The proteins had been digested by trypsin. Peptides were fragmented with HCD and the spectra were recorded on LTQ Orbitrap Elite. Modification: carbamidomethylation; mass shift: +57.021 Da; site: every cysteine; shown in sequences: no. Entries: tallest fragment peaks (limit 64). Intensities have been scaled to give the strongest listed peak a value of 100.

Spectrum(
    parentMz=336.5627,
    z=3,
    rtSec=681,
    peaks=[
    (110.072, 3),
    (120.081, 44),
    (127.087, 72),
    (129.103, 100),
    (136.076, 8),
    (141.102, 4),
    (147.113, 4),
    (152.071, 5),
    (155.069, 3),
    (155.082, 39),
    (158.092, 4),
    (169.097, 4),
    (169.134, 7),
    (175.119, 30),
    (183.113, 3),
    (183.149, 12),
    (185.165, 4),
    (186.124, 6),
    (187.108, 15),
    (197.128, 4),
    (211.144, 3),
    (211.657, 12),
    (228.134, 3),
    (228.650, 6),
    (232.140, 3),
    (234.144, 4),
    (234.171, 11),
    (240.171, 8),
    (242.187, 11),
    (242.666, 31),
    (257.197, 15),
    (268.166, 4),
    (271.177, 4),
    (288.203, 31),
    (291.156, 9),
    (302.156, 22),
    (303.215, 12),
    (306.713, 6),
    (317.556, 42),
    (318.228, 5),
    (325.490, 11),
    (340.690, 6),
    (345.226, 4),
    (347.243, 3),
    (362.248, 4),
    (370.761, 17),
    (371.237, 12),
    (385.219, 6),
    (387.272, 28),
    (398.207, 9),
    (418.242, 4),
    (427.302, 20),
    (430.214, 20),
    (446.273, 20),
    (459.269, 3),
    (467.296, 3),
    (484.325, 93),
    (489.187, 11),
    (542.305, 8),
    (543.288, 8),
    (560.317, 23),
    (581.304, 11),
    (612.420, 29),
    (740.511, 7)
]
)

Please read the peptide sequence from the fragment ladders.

For the precursor at m/z 336.5627 in charge state 3+, the neutral mass is 1006.666 Da.

Reading the y ions from the C-terminus, with water plus a proton (19.018) as the start:
y1 175.119: +156.101 = R
y2 288.203: +113.084 = L/I
y3 387.272: +99.069 = V
y4 484.325: +97.053 = P
y5 612.420: +128.095 = K
y6 740.511: +128.091 = K
From the last y ion to the whole peptide (MH+): 267.16 = residues not identified by this step

Stepping through the b ions from the N-terminus, beginning from a proton (1.007):
b2 155.082: +154.075 = a gap that may be G + P (this step gives no order)
b3 268.166: +113.084 = L/I

Combined: [gap 154.075]LKKPVLR. These steps give only the mass of each gap. L is written for L/I.

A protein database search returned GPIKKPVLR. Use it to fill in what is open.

154.075 = GP (calculated 154.074)
Total: 1006.665 Da calculated, 1006.666 Da from the precursor.

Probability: 99%
Fragment ions:
ion	m/z
a2	127.09
b2	155.08
y1-NH3	158.09
internal-PV-CO	169.13
y1	175.12
internal-PI-CO	183.15
internal-PV	197.13
internal-PI	211.14
a3	240.17
internal-IK	242.19
y4²⁺	242.67
internal-KK	257.20
b3	268.17
y2-NH3	271.18
y2	288.20
y5²⁺	306.71
y8³⁺	317.56
y6-NH3²⁺	362.25
y6²⁺	370.76
y3	387.27
y7²⁺	427.30
y4-NH3	467.30
y4	484.33
y5	612.42
y6	740.51